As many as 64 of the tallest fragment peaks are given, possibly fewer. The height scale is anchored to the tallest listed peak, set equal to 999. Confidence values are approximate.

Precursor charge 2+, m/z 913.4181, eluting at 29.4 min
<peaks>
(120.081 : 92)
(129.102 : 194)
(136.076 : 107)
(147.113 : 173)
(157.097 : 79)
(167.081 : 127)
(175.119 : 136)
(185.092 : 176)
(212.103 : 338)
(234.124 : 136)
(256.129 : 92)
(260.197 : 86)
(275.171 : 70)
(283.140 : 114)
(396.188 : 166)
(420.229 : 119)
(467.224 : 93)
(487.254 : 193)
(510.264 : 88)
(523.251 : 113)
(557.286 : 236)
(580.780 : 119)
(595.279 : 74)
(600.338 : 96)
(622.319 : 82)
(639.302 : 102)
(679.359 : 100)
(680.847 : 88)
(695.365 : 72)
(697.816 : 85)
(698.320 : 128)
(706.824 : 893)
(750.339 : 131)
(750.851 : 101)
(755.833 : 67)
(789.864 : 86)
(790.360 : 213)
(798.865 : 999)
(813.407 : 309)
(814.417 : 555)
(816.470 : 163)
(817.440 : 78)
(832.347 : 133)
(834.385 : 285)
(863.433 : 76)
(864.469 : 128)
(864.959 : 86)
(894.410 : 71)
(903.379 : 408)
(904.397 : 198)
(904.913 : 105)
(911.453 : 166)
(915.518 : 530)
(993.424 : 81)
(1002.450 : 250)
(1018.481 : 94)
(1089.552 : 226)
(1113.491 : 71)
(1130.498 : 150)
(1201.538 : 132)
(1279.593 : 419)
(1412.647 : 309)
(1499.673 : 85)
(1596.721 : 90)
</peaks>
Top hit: ASAPSPNAQVAC[Carbamidomethyl]DHC[Carbamidomethyl]LK (prob. 99%)
PTMs: carbamidomethylation on C12 and carbamidomethylation on C15; Elemental formula: C74H120N24O26S2; Precursor mass error: -1.7 ppm; Explained intensity: 58%; Bond coverage: 13 of 16; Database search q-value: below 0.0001; Protein: E3 ubiquitin/ISG15 ligase TRIM25 (TRIM25, Q14258); Location: 96-112; Species: Homo sapiens
Ion assignments:
y1-H2O 129.102
y1 147.113
int(PS-CO) 157.097
int(PS-H2O) 167.081
int(PS) 185.092
b3-H2O 212.103
int(SAP) 256.129
y2 260.197
int(PNA) 283.140
b5-H2O 396.188
y3 420.229
int(PSPNA) 467.224
int(PNAQV) 510.264
y4 557.286
int(PSPNAQ) 595.279
y12-H2O²⁺ 697.816
y12-H2O²⁺ iso1 698.320
y12²⁺ 706.824
y13²⁺ 750.339
y14-H2O²⁺ 789.864
y14-NH3²⁺ 790.360
y14²⁺ 798.865
y6 832.347
y15²⁺ 834.385
y7 903.379
precursor-NH3²⁺ 904.913
y8 1002.450
y9-NH3 1113.491
y9 1130.498
y10 1201.538
y12 1412.647
y13 1499.673
y14 1596.721

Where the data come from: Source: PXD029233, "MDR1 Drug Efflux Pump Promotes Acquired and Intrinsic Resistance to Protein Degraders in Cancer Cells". The sample comes from Homo sapiens. Sample details: strain: SUM159; material: cancer cells; resistance: MZ1-resistant; extract: total proteome. Peptides were generated by digestion with trypsin. The data were collected using HCD fragmentation.